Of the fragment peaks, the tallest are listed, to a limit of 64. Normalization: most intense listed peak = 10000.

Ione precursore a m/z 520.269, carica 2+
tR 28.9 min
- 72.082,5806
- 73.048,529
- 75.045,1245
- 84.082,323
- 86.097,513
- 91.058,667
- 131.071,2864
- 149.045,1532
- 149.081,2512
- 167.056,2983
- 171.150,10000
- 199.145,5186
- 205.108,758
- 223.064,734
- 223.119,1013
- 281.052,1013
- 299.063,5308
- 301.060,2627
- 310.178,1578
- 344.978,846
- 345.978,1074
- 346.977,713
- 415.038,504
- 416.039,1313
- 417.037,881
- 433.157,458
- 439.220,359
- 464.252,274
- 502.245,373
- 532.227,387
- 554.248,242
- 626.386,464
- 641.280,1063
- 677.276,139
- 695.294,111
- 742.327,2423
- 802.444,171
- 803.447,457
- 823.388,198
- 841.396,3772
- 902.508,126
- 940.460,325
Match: VVVTSDEYK (confident)
PTMs: none | Chemical formula: C46H74N10O17 | Theoretical neutral mass: 1038.5233 Da | Explained intensity: 50% | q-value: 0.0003 | Organism: Plasmodium falciparum | Order taken from the database: Y8-K9
Fragment matches: 72.082 is Imm-V, 84.082 is Imm-K-NH3, 171.150 is a2+, 199.145 is b2+, 310.178 is y2+, 433.157 is int. TSDE, 439.220 is y3+, 554.248 is y4+, 641.280 is y5+, 742.327 is y6+, 823.388 is y7-H2O+, 841.396 is y7+, 940.460 is y8+

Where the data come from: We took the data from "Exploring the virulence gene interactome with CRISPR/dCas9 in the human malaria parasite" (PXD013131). Species of origin: Plasmodium falciparum 3D7. The study identifies proteins associated with var virulence gene regulatory elements in Plasmodium falciparum by targeting a tagged, catalytically inactive Cas9 to var promoters or introns, cross-linking, and immunoprecipitating chromatin for label-free proteomics. A non-targeted dCas9 strain served as background control, with replicate immunoprecipitations per strain. Formaldehyde cross-linked ring-stage parasites, nuclear chromatin sonicated, anti-HA immunoprecipitation of dCas9-3HA, on-bead trypsin/LysC digestion, C18 StageTip desalting; nanoLC-MS/MS data-dependent label-free on Q Exactive HF-X. Recorded for this sample: strain: 3D7. The protease used was trypsin. Note that the data were acquired on Q Exactive HF-X with HCD fragmentation.